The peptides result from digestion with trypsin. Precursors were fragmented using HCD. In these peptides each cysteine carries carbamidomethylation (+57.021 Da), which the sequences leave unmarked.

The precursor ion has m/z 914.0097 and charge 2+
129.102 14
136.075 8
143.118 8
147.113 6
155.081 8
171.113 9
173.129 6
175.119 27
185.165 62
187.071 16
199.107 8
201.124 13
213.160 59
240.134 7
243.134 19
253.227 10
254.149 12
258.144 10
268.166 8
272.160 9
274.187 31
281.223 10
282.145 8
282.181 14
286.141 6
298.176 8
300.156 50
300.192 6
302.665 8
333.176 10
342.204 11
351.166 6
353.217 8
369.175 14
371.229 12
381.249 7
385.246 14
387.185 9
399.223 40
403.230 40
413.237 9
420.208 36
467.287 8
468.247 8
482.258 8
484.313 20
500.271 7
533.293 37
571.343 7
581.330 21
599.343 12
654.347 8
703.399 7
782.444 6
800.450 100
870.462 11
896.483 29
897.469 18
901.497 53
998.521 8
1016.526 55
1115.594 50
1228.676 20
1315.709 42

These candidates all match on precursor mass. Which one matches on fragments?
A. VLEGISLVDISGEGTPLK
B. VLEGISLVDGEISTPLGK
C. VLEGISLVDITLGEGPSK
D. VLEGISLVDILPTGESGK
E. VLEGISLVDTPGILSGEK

Answer: E (VLEGISLVDTPGILSGEK). Matched ions (b and y): 10 for A, 10 for B, 10 for C, 11 for D and 15 for E.

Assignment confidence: 99%
Peak annotations:
800.450 y8
185.165 a2
213.160 b2
1016.526 y10
901.497 y9
300.156 internal-LEG
1115.594 y11
1315.709 y13
399.223 b4
533.293 y5
420.208 y4
581.330 b6-H2O
1228.676 y12
243.134 internal-LE
187.071 internal-EG
282.181 internal-SLV-H2O
129.102 y1-H2O
201.124 internal-IS
371.229 a4
599.343 b6
342.204 b3
333.176 y3
258.144 y2-H2O
387.185 internal-EGIS
171.113 internal-GI
413.237 internal-LEGI
268.166 internal-PGI
155.081 internal-PG
282.145 internal-LEG-H2O
199.107 internal-TP
998.521 y10-H2O
143.118 internal-GI-CO
381.249 internal-PGIL
703.399 y7
571.343 a6
300.192 internal-SLV
173.129 internal-IS-CO
147.113 y1
782.444 y8-H2O